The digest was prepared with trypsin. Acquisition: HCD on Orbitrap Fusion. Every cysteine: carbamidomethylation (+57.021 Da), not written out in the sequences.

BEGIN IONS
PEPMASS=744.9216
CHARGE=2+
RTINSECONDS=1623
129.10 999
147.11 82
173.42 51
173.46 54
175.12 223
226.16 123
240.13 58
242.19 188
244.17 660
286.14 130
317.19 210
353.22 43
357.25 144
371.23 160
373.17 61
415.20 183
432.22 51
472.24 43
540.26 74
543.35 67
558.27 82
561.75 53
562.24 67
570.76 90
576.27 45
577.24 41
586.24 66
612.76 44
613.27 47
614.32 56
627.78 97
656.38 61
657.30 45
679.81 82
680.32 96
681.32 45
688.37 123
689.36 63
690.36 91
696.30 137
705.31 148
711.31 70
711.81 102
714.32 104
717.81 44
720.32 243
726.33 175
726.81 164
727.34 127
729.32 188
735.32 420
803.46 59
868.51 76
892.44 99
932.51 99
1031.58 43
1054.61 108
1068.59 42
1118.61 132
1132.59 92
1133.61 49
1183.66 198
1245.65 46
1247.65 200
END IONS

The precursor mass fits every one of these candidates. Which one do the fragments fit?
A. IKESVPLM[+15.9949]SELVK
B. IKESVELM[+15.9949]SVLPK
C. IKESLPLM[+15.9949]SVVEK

Result: B, IKESVELM[+15.9949]SVLPK.

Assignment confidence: 0.99
Fragment annotation: 129.10 y1-H2O, 147.11 y1, 226.16 y2-H2O, 242.19 b2, 244.17 y2, 353.22 b3-H2O, 357.25 y3, 371.23 b3, 543.35 y5, 656.38 y12-CH4SO++, 688.37 y12++, 803.46 y7, 868.51 y8-CH4SO, 932.51 y8, 1031.58 y9, 1054.61 y10-CH4SO, 1068.59 b10-CH4SO, 1118.61 y10, 1132.59 b10, 1183.66 y11-CH4SO, 1245.65 b11, 1247.65 y11